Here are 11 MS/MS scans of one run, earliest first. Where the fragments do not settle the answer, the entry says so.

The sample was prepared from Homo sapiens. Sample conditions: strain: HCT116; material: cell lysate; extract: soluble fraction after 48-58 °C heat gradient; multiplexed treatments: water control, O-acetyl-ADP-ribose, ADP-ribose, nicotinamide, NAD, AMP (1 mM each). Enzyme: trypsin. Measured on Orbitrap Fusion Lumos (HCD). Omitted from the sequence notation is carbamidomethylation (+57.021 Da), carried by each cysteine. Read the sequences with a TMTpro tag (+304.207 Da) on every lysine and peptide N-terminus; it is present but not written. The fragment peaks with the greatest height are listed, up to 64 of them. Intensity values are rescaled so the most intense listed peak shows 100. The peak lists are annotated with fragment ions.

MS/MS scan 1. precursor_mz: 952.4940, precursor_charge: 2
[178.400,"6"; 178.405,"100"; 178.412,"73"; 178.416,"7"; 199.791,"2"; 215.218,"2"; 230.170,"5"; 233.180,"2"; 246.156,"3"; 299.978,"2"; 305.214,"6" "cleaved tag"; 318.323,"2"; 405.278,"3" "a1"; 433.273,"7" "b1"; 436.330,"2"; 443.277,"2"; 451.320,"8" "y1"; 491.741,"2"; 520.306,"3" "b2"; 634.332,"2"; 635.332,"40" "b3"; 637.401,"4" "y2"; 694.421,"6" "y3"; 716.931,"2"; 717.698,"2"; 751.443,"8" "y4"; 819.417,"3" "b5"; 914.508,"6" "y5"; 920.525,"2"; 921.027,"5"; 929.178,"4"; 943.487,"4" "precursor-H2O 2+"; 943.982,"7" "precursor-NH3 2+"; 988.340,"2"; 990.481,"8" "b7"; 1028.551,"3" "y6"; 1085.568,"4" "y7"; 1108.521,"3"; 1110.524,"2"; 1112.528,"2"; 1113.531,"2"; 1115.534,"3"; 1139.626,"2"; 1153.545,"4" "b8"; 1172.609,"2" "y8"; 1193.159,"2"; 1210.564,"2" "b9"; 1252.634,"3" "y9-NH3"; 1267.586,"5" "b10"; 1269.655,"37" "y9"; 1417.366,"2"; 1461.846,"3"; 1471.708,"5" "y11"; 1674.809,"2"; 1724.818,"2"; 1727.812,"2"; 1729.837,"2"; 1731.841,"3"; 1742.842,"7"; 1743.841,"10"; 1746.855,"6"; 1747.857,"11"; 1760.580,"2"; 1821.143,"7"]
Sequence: QSDPSGNYGGWK
Confidence: 99%
Formula: C72[13C]14H128N18[15N]4O26
Bond coverage: 11 of 11

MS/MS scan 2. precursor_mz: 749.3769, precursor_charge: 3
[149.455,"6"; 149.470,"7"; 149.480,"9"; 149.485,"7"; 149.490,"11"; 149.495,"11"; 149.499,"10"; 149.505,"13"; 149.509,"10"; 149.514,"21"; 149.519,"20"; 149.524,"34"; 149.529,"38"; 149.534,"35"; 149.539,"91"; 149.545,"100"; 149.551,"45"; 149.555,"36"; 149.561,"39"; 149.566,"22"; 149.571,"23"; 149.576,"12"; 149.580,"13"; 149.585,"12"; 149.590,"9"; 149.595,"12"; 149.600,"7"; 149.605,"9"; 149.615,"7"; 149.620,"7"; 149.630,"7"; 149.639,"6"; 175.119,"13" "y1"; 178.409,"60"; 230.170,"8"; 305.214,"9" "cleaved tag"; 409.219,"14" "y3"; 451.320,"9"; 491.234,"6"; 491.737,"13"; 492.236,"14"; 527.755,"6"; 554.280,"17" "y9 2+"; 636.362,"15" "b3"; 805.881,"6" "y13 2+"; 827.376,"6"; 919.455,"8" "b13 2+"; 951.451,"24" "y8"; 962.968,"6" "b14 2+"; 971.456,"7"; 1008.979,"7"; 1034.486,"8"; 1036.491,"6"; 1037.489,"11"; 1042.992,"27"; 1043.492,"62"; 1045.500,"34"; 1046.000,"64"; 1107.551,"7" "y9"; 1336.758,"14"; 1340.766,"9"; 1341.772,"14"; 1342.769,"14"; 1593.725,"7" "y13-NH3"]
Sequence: PSFPYQDRPSTQESFR
Confidence: 85%
Formula: C94[13C]7H149N25[15N]2O31
Bond coverage: 6 of 15

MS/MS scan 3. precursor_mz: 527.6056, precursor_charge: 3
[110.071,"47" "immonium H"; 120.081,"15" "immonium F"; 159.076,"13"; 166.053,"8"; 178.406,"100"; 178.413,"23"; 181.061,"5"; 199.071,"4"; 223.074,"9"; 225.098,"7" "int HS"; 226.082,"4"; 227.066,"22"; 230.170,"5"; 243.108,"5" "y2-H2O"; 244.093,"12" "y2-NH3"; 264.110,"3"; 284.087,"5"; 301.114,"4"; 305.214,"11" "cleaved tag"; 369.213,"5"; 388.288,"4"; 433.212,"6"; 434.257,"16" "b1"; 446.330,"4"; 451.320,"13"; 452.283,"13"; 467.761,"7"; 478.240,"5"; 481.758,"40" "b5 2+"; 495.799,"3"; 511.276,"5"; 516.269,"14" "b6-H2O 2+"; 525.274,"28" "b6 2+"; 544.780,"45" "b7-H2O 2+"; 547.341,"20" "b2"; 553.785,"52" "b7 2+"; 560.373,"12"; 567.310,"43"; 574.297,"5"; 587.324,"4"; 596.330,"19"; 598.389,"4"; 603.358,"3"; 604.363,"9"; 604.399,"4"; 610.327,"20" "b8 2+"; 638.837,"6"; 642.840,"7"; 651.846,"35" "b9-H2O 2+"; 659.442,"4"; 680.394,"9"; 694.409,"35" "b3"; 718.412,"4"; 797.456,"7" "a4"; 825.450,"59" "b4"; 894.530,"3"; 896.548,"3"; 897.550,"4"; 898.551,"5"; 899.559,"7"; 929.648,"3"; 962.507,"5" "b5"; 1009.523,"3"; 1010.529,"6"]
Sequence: EIFMHSGLTQN
Confidence: 98%
Formula: C63[13C]7H110N16[15N]2O21S
Bond coverage: 8 of 10

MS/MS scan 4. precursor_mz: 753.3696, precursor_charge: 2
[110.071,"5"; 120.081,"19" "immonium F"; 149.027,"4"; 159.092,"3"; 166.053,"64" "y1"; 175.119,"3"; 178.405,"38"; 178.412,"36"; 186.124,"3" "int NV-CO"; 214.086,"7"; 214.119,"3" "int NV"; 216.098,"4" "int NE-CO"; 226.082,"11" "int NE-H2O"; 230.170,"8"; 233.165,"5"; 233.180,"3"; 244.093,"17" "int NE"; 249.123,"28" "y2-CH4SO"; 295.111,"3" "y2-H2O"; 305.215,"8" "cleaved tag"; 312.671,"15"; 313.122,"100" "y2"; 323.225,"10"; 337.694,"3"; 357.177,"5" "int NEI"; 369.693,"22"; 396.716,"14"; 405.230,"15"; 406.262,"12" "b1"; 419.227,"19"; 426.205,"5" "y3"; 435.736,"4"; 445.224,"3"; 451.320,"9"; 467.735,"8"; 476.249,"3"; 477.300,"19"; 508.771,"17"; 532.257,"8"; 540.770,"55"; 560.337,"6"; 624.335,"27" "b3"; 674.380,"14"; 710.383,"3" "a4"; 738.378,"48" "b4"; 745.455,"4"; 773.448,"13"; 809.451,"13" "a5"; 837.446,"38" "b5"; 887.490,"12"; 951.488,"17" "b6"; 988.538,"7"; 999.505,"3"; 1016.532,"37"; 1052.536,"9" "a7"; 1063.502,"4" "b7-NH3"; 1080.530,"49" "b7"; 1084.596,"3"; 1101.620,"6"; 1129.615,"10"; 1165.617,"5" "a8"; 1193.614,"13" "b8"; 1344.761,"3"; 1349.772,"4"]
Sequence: TSMNVNEIFM(+15.99)
Confidence: 99%
Formula: C58[13C]7H105N13[15N]2O21S2
Bond coverage: 8 of 9

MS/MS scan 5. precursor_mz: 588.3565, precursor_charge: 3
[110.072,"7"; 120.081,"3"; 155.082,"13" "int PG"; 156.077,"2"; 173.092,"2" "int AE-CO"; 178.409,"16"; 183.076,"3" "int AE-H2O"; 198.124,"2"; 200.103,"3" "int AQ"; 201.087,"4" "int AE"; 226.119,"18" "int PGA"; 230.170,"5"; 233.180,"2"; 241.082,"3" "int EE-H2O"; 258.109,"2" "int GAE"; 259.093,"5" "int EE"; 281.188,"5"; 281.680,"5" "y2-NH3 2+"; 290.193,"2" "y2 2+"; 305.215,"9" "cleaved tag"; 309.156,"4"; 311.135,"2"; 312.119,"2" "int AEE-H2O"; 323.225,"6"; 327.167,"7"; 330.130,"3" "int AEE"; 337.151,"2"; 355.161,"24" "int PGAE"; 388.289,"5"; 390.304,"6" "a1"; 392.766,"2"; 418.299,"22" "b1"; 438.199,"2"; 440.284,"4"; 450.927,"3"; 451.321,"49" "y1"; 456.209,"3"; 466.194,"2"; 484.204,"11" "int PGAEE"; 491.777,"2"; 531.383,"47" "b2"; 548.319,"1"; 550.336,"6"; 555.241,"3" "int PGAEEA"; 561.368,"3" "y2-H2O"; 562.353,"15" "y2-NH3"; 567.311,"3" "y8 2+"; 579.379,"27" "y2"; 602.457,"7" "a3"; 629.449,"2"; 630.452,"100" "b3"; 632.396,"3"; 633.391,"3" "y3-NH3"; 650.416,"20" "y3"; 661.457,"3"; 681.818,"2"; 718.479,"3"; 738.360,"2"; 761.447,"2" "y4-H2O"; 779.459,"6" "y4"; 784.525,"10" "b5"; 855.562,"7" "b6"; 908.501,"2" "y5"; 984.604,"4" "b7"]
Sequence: ILVPGAEEAQK
Confidence: 99%
Formula: C67[13C]14H137N15[15N]4O23
Bond coverage: 9 of 10

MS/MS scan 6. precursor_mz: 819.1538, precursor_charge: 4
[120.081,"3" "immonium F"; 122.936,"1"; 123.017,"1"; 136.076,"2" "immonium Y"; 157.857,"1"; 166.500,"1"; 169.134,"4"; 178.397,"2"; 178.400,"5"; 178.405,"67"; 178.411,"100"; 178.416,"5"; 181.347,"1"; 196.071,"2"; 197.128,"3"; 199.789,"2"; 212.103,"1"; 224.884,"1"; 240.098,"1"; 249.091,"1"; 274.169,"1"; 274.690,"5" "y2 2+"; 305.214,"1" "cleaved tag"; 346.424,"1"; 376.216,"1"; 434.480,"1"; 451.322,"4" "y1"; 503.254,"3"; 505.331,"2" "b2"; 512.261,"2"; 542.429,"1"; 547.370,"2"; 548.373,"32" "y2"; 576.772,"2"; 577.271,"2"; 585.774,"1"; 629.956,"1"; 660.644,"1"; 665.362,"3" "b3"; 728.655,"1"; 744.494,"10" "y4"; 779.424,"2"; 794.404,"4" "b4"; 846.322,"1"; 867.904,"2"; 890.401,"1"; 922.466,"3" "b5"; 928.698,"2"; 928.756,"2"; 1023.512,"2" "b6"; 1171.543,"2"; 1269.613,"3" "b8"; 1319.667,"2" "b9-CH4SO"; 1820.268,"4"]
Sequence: SLCEQTM(+15.99)VNSENTYSSGSSFPVPK
Confidence: 90%
Formula: C127[13C]14H223N31[15N]4O49S2
Bond coverage: 9 of 23

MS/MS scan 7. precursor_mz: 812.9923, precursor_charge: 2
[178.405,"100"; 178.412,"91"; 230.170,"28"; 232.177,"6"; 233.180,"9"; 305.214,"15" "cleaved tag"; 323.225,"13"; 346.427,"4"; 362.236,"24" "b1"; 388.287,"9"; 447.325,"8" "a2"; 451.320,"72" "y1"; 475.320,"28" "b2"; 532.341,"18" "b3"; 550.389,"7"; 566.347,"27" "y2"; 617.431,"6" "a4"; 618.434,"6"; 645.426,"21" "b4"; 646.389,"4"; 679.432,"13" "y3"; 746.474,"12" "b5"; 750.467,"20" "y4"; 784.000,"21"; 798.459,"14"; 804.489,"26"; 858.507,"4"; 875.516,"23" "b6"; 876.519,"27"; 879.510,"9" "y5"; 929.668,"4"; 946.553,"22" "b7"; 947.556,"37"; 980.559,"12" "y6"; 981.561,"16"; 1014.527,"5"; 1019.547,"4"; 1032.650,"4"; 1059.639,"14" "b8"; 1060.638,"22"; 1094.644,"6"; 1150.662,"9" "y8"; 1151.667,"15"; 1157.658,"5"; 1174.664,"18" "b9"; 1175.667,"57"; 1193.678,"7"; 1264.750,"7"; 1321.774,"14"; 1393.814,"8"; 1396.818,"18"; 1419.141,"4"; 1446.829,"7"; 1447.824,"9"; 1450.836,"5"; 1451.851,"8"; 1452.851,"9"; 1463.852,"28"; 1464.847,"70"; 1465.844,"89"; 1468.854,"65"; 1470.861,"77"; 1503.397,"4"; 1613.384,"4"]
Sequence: GLGLTEAIDK
Confidence: 99%
Formula: C60[13C]14H127N13[15N]4O22
Bond coverage: 9 of 9

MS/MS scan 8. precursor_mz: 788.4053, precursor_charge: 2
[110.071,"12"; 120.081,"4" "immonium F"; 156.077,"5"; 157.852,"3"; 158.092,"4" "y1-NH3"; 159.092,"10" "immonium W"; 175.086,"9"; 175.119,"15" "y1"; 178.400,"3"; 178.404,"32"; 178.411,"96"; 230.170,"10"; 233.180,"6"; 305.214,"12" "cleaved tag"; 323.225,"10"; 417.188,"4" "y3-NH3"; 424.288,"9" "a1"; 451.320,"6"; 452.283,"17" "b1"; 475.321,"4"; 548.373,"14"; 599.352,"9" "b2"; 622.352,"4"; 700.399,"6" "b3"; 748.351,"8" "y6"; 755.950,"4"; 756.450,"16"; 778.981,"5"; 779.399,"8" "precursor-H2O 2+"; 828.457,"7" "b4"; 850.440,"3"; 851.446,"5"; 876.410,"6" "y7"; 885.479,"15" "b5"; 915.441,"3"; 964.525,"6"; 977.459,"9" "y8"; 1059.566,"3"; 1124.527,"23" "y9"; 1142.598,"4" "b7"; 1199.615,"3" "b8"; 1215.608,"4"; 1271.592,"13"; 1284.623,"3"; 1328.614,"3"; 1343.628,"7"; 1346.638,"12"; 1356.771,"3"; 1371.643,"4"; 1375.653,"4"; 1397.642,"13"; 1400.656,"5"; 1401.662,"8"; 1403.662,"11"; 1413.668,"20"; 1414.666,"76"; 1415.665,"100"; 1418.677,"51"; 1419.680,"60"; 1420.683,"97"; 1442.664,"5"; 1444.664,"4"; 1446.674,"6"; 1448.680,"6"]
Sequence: FFTQGWAGW(+15.99)R
Confidence: 70%

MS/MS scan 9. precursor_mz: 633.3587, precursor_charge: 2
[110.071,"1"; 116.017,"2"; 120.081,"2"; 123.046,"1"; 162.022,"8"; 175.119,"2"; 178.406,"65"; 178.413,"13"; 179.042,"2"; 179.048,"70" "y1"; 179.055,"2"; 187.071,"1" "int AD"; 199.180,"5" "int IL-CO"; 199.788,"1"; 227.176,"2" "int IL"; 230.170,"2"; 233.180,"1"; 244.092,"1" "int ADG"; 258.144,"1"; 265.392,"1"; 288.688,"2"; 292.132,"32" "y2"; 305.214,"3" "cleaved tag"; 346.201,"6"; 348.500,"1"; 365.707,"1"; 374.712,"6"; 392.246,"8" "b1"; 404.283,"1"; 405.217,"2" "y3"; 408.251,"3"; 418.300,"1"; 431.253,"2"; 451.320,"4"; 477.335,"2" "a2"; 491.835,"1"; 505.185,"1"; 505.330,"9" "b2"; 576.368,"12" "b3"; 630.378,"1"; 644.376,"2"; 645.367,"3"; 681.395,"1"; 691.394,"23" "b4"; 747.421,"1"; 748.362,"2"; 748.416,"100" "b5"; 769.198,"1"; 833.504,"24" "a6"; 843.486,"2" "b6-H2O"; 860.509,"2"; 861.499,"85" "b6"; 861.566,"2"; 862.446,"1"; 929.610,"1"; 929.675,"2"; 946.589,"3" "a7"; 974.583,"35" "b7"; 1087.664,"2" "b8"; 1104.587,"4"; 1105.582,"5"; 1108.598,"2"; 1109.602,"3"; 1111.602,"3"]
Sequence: SLADGILLC
Confidence: 99%
Formula: C49[13C]7H97N11[15N]2O17S
Bond coverage: 8 of 8

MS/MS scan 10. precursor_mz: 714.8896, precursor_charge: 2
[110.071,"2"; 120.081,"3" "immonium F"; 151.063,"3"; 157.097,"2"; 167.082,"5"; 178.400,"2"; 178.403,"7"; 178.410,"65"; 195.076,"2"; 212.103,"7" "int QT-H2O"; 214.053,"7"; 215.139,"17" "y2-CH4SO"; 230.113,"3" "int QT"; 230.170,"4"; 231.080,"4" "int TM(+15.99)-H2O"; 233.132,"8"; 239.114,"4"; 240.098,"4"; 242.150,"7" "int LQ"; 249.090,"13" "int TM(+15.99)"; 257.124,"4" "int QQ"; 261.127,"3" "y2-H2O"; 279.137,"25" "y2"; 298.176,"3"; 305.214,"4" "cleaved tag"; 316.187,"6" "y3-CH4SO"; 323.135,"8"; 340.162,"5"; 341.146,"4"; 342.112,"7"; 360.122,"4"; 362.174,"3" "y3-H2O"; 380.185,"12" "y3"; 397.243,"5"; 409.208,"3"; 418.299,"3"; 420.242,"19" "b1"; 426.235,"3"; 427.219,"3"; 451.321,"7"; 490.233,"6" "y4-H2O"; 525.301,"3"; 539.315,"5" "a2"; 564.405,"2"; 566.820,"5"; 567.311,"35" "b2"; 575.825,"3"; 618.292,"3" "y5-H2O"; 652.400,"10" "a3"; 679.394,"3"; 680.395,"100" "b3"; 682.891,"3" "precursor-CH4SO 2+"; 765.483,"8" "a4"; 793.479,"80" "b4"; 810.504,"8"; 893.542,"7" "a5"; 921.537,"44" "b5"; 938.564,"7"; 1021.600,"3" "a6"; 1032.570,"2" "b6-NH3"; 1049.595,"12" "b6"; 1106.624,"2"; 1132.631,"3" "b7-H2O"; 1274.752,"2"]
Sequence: DFLLQQTM(+15.99)L
Confidence: 99%
Formula: C58[13C]7H106N12[15N]2O19S
Bond coverage: 7 of 8

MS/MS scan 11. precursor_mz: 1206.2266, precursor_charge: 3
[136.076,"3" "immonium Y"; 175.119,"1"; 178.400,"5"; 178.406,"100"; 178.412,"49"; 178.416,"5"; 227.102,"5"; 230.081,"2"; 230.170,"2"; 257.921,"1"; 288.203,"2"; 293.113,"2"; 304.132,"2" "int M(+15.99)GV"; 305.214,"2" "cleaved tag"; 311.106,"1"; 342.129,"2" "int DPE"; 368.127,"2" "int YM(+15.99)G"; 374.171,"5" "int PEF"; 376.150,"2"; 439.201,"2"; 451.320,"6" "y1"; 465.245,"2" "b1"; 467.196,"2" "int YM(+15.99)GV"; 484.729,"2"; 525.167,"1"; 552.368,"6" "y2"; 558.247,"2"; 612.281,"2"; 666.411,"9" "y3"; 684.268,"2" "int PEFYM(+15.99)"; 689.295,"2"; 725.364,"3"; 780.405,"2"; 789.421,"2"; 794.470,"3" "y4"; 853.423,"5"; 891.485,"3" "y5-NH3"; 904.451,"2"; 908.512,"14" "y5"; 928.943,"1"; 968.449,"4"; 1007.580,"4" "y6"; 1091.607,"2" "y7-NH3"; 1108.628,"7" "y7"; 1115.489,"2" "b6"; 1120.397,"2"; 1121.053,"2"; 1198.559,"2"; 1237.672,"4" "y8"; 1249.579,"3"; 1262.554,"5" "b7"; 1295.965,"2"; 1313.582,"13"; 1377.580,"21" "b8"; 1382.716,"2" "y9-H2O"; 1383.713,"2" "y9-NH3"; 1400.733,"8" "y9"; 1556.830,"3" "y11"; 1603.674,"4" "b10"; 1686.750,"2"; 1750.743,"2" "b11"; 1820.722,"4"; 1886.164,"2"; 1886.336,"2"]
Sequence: CM(+31.99)IQDMFDPEFYM(+15.99)GVYETVNQNTK
Confidence: 50%
Alternatives: CMIQDM(+31.99)FDPEFYM(+15.99)GVYETVNQNTK 40%
These differ only in where the modification sits.